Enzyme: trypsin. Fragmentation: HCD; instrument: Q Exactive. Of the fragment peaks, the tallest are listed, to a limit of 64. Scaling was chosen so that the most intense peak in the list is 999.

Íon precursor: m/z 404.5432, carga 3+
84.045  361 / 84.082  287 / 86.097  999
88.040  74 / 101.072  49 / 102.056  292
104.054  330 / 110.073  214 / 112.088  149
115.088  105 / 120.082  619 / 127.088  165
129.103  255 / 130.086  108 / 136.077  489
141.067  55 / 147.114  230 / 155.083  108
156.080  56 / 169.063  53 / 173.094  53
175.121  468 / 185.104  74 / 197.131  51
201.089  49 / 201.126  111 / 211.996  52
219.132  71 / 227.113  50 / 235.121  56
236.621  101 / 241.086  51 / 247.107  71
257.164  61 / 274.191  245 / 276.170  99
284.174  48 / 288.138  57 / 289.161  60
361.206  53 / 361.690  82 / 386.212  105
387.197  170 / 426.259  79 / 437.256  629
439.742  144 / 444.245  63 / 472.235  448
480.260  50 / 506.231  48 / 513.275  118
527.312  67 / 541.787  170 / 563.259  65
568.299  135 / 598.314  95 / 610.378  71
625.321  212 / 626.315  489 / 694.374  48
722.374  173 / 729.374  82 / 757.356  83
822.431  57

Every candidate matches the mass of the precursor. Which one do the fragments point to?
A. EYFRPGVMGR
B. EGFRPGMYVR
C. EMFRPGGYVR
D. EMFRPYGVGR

The answer is B. Matching b and y ions: 2 for A, 11 for B, 5 for C and 2 for D.

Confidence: very strong, 99%
Annotated peaks:
- 84.05: E-H2O immonium
- 102.06: a1
- 104.05: M immonium
- 112.09: R-NH3 immonium
- 120.08: F immonium
- 127.09: int. PG-CO
- 136.08: Y immonium
- 155.08: int. PG
- 169.06: b2-H2O
- 175.12: y1
- 219.13: y3 2+
- 236.62: b4-H2O 2+
- 257.16: y2-NH3
- 274.19: y2
- 361.69: y6 2+
- 437.26: y3
- 439.74: y7 2+
- 472.24: b4-H2O
- 513.28: y8 2+
- 541.79: y9 2+
- 568.30: y4
- 625.32: y5
- 626.32: b6-H2O
- 722.37: y6
- 757.36: b7-H2O